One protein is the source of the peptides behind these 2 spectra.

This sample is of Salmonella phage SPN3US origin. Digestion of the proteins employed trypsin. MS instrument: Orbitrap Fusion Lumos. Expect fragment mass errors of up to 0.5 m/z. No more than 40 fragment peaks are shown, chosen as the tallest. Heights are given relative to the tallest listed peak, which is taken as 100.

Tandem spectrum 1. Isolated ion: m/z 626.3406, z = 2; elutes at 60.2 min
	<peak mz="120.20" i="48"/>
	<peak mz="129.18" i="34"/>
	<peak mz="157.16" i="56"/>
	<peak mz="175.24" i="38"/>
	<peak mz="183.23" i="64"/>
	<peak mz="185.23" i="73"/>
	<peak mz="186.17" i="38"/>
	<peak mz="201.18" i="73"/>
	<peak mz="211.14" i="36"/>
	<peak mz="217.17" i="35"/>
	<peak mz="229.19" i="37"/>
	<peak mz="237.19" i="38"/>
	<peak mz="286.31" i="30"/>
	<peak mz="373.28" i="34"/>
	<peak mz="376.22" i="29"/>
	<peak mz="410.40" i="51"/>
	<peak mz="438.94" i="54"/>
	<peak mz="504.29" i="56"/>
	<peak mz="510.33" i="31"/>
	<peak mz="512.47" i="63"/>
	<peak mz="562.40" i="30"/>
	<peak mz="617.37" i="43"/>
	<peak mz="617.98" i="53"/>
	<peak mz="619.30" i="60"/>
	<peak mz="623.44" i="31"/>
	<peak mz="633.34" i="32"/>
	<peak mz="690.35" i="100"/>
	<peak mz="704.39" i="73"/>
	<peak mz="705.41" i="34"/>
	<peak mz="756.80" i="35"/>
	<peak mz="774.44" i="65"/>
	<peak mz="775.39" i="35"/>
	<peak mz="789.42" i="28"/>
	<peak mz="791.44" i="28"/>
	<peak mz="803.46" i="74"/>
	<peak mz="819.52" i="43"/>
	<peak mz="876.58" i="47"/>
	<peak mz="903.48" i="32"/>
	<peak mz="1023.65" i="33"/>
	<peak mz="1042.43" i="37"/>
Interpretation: IATYVAAWAASK
Estimated confidence: 0.99
Next best: none found
Peak identities: 376.22 y4; 562.40 y5; 633.34 y6; 704.39 y7; 803.46 y8; 185.23 b2; 286.31 b3; 619.30 b6; 690.35 b7; 876.58 b8; 129.18 y1-H2O; 157.16 a2; 617.37 precursor-H2O++; 705.41 y7 13C

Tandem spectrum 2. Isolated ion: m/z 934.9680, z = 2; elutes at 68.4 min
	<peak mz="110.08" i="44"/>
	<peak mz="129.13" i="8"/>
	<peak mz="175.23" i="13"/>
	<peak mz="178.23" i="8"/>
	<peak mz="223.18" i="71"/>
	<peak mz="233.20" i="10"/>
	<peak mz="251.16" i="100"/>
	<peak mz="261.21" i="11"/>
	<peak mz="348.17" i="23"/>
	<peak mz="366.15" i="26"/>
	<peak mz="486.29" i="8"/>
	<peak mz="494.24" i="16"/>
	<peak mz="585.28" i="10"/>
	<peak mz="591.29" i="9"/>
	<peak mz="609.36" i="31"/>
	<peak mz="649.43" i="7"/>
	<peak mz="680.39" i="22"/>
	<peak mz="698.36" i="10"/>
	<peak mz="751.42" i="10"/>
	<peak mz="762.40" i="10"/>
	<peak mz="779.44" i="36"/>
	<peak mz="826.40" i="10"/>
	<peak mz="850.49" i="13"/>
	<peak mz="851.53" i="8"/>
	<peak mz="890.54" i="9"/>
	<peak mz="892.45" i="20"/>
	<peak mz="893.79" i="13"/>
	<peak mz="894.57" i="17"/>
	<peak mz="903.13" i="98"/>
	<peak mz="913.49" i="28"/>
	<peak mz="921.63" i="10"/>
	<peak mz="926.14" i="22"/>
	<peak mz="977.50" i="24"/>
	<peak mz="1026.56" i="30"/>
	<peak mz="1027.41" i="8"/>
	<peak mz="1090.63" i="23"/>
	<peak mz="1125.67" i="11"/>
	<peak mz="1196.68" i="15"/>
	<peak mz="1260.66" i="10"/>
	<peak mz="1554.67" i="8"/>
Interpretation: HLDQDAVLSQLNNVM[+15.9949]R
Estimated confidence: 0.99
Next best: none found
Peak identities: 175.23 y1; 649.43 y5; 890.54 y7; 977.50 y8; 1090.63 y9; 1260.66 y11; 251.16 b2; 366.15 b3; 494.24 b4; 609.36 b5; 680.39 b6; 779.44 b7; 892.45 b8; 233.20 b2-H2O; 348.17 b3-H2O; 591.29 b5-H2O; 223.18 a2; 751.42 a7; 762.40 y6 or b7-NH3; 926.14 precursor-H2O++

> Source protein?
Uncharacterized protein (SPN3US_0078, G5DEH1).

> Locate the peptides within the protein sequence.
HLDQDAVLSQLNNVMR (15-30), IATYVAAWAASK (42-53).

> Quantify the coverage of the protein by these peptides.
The protein has 558 residues and they cover 28 of them (5%).